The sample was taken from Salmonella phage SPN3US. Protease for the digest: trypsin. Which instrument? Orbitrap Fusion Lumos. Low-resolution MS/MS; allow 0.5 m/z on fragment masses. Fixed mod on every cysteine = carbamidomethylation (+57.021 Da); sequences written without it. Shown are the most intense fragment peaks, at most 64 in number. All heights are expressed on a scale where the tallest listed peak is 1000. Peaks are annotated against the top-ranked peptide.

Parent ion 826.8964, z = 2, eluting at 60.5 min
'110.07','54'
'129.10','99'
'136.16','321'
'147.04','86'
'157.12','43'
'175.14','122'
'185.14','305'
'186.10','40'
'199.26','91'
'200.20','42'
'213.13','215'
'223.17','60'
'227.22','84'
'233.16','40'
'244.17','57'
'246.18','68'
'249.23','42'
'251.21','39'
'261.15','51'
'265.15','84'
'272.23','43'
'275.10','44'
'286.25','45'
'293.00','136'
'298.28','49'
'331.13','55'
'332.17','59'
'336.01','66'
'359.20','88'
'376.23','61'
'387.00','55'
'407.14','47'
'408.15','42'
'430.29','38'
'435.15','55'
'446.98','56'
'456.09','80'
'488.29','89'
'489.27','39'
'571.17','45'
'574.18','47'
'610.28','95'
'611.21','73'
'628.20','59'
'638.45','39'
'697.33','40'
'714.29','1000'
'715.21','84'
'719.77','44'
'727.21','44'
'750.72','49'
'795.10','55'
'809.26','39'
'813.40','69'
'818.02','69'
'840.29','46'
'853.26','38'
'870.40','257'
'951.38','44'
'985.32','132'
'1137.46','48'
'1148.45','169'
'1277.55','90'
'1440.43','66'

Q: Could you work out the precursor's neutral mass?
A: 1651.778 Da = 2 × (m/z − 1.00728).

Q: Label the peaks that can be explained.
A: y6 714.29 | immonium Y 136.16 | a2 185.14 | y8 870.40 | b2 213.13 | y10 1148.45 | y9 985.32 | y1 175.14 | y11 1277.55 | y4 488.29 | y3 359.20 | y6 M+1 715.21 | parent-H2O^2 818.02 | y7 813.40 | y2 246.18 | b3 376.23 | a10 1137.46 | y7^2 407.14 | b7 840.29 | y1-H2O 157.12 | y6-NH3 697.33 | y4 M+1 489.27

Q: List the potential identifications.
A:
1. VLYEM(diox)DGVPEELAR [very likely, 90%]

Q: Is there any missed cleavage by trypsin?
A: No.

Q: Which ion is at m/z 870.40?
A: m/z 870.40 is labelled y8, which refers to the last 8 residues (GVPEELAR), charge 1+.

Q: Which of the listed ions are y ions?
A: y1, y2, y3, y4, y6, y7, y8, y9, y10 and y11.